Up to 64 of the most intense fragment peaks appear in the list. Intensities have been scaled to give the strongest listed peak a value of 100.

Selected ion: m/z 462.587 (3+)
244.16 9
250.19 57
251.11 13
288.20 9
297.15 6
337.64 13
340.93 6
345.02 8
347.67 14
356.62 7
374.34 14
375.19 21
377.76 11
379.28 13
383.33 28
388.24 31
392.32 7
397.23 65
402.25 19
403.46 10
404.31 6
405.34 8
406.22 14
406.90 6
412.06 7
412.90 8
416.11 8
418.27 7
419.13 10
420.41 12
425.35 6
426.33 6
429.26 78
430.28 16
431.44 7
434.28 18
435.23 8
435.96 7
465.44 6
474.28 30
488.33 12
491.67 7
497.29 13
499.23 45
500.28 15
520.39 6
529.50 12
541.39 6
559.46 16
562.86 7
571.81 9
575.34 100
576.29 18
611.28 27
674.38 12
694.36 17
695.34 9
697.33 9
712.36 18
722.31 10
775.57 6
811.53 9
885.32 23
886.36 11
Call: IHTSTATVTVMPK
How sure: 99%
Molecular formula: C60H104N16O19S | Calculated monoisotopic mass: 1384.7384 Da | Bond coverage: 6 of 12 | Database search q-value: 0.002 | Protein match: Peptide chain release factor 1 (prfA, Q601F9) | Neutral mass: 1384.739 Da | Residues the ladder does not order: I1-A6, P12-K13
Peak assignments: y2 244.16; y5++ 288.20; b6-H2O++ 297.15; y6++ 337.64; b7-H2O++ 347.67; b7++ 356.62; y3 375.19; y7++ 388.24; b8-H2O++ 397.23; b8++ 406.22; y9-H2O++ 465.44; y4 474.28; b10-H2O++ 497.29; b11-H2O++ 562.86; b11++ 571.81; y5 575.34; y5 iso1 576.29; b6 611.28; y6 674.38; b7-H2O 694.36; b7-H2O iso1 695.34; b7 712.36; y7 775.57; b8 811.53

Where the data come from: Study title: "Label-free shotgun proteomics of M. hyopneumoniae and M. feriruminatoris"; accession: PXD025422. Species in the dataset: Mesomycoplasma hyopneumoniae 232 and Mycoplasma feriruminatoris. Experimental condition: strain: 232; material: cells; medium: Hayflick medium without glucose with 0.5% sodium pyruvate; time: 48 h growth. Proteins were proteolysed with trypsin. The mass spectrometer used was LTQ Orbitrap Velos, with CID as the fragmentation method. Fragments were measured at unit resolution, so match them within 0.5 m/z.